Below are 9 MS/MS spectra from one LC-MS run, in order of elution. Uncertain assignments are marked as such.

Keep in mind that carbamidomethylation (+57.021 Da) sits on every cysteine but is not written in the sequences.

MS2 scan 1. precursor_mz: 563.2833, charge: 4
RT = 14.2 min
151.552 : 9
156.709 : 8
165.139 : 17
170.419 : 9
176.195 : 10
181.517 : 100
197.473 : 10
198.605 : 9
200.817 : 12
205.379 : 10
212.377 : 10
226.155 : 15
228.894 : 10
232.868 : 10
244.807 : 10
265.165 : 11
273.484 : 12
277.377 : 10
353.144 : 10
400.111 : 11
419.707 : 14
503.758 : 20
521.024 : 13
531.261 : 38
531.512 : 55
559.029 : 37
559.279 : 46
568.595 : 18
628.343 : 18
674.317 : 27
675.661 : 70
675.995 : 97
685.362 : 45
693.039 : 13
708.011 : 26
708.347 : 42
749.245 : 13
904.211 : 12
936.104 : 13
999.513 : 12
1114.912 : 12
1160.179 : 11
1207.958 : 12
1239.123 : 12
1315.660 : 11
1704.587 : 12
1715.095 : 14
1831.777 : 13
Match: unidentified
Observed mass: 2249.104 Da

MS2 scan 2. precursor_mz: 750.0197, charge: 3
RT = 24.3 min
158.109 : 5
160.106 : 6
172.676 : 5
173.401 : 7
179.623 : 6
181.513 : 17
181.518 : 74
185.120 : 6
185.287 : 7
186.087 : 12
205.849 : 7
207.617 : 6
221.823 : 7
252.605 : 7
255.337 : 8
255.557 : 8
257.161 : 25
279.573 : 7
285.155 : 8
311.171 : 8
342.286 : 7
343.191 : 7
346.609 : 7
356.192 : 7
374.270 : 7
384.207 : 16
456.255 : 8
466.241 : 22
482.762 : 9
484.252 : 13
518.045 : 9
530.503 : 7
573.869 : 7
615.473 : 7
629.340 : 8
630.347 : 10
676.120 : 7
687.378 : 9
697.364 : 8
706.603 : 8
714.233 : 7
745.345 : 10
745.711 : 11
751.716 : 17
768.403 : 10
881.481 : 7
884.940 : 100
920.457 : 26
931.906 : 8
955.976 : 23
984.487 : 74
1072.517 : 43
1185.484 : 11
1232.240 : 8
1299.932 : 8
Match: none found
Observed mass: 2247.037 Da

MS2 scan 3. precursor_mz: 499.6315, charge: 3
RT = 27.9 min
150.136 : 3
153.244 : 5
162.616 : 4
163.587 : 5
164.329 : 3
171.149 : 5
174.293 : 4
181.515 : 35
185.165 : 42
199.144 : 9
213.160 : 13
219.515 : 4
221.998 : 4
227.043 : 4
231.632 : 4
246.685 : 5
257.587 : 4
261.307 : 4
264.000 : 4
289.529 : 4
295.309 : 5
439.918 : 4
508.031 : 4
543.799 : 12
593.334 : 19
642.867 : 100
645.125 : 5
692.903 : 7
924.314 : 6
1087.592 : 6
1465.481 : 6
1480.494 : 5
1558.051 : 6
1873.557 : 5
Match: LVVVENVRPTVSGK
How sure: possible
Could also be: -
Observed mass: 1495.873 Da
Assigned peaks: 543.799 = y10^2+, 593.334 = y11^2+, 642.867 = y12^2+, 213.160 = b2, 185.165 = a2, 171.149 = VV-CO internal, 199.144 = VV internal

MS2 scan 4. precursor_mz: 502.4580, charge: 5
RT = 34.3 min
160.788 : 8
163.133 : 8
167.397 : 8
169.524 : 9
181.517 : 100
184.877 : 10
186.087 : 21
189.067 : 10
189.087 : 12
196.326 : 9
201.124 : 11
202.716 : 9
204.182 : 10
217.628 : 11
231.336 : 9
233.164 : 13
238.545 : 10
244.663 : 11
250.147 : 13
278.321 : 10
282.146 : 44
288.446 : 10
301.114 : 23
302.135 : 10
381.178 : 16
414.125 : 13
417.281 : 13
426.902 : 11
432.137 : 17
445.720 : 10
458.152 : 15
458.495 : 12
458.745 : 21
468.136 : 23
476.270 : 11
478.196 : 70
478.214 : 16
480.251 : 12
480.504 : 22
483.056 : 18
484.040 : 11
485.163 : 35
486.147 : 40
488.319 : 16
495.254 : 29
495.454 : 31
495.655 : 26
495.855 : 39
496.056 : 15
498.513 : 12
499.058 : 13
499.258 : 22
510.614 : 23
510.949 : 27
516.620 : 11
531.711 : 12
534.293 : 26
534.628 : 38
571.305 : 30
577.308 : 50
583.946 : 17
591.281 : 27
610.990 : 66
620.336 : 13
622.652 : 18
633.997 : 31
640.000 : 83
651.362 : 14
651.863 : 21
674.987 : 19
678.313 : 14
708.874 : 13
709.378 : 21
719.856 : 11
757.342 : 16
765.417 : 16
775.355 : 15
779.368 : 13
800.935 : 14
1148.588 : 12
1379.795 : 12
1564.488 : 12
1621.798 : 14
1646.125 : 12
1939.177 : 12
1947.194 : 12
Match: unknown
Observed mass: 2507.254 Da

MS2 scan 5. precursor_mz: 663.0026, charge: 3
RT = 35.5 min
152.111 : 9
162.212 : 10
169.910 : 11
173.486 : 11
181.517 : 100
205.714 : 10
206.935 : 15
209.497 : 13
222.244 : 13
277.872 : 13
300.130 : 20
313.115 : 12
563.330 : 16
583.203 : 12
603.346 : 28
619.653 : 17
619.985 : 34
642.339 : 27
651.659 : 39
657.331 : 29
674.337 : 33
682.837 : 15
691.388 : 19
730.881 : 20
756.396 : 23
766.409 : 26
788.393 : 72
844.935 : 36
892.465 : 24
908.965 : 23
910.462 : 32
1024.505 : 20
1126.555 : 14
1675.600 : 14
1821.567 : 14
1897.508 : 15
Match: LQHAIGAGSGANGSYSDLLR
How sure: probable
Could also be: -
Modified residues: none | Bond coverage: 7 of 19 | Observed mass: 1985.986 Da
Assigned peaks: 603.346 = y5, 766.409 = y6, 910.462 = y8, 1024.505 = y9, 563.330 = b5, 691.388 = b7, 892.465 = b10, 657.331 = p-NH3^3+, 300.130 = GANG internal

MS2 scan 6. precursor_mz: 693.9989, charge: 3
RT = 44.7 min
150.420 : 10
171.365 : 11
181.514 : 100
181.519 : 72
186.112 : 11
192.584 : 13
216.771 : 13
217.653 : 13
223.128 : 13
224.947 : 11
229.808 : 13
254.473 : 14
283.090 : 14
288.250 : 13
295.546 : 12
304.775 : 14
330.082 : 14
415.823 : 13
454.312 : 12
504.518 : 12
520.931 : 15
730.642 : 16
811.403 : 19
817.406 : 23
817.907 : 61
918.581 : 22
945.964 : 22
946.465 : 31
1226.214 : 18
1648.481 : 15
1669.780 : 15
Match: no confident match
Observed mass: 2078.975 Da

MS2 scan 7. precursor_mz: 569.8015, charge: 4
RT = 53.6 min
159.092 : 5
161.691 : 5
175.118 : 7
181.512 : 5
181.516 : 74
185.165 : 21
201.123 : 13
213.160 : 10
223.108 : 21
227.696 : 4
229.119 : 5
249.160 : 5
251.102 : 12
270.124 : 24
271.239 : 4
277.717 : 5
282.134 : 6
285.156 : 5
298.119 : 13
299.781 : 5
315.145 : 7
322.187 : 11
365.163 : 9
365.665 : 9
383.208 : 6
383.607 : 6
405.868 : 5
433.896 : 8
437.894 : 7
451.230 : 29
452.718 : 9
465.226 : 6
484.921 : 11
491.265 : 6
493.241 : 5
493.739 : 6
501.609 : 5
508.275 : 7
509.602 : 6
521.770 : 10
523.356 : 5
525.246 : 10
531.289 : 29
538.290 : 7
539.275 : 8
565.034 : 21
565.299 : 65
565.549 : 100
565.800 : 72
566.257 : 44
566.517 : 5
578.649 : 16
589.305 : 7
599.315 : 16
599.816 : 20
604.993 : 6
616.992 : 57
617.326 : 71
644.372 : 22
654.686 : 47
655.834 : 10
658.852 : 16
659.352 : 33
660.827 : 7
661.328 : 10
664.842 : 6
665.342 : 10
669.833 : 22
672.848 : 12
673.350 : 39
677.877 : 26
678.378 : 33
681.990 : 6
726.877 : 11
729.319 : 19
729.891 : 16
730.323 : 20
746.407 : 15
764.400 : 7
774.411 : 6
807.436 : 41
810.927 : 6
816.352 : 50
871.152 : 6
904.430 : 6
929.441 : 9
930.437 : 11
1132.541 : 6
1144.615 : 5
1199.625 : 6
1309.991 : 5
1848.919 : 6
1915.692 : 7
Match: QWIDIEHPISHIYLGQAQK
How sure: confident
Could also be: -
Modified residues: none | Bond coverage: 10 of 18 | Observed mass: 2275.177 Da
Assigned peaks: 531.289 = y5, 644.372 = y6, 807.436 = y7, 1144.615 = y10, 677.877 = y12^2+, 746.407 = y13^2+, 810.927 = y14^2+, 578.649 = y15^3+, 616.992 = y16^3+, 654.686 = y17^3+, 491.265 = y17^4+, 315.145 = b2, 298.119 = b2-NH3, 525.246 = b4-H2O, 904.430 = b7-H2O, 452.718 = b7-H2O^2+, 669.833 = b11-H2O^2+, 565.299 = p-H2O^4+, 565.549 = p-NH3^4+, 159.092 = immonium W, 565.800 = p-NH3^4+ isotope, 617.326 = y16^3+ isotope, 678.378 = y12^2+ isotope
Another precursor seems to contribute: LVKDADRDLNGFLSYDEFR, 4+, precursor 569.04. Ions: 175.118 = y1, 213.160 = b2, 322.187 = y2, 451.230 = y3, 566.257 = y4, 729.319 = y5, 816.352 = y6, 929.441 = y7

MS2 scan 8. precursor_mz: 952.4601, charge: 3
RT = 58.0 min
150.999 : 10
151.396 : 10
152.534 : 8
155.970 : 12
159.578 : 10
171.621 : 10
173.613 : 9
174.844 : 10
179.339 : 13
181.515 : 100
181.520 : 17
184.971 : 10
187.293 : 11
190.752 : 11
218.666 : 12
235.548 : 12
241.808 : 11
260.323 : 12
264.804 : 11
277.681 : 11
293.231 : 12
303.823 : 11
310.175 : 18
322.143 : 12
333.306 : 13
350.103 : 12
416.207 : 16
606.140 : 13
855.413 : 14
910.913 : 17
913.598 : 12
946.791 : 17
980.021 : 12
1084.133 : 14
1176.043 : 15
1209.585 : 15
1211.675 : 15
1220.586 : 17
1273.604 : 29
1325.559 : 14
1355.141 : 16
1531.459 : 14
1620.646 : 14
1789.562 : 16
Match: CVRPPLVVDDITYRGPMTCWEYK
How sure: possible
Could also be: -
Observed mass: 2854.358 Da
Assigned peaks: 310.175 = y2, 1220.586 = y20^2+, 416.207 = b3, 1273.604 = b21^2+, 1355.141 = b22^2+, 946.791 = p-NH3^3+

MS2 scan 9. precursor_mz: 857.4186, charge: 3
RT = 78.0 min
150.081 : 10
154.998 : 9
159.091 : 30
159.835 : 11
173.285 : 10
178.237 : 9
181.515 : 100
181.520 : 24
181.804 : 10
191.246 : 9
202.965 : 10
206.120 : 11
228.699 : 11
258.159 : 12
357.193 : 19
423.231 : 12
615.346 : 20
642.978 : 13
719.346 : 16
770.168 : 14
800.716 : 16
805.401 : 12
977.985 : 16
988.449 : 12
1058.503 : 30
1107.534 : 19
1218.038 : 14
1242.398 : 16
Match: GIWVCLQNCHLAVSWMPTLER
How sure: possible
Could also be: -
Observed mass: 2569.234 Da
Assigned peaks: 615.346 = y5, 977.985 = y16^2+, 1107.534 = y18^2+, 800.716 = y19^3+, 357.193 = b3, 159.091 = immonium W

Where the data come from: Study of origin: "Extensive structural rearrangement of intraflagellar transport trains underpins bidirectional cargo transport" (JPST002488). Biological source: Chlamydomonas reinhardtii. Sample details: strain: CC-4422 (dhc1b-3, mt+); genotype: dhc1b-3 temperature-sensitive dynein-2 heavy chain mutant; material: cilia; treatment: 34 °C for 10 hours, in situ DSSO cross-linking; medium: Tris-acetate-phosphate (TAP); extract: DSSO cross-linked peptides, size exclusion chromatography fraction; fraction: SEC C4. Protease for the digest: trypsin. Mass spectrometer: Orbitrap Eclipse.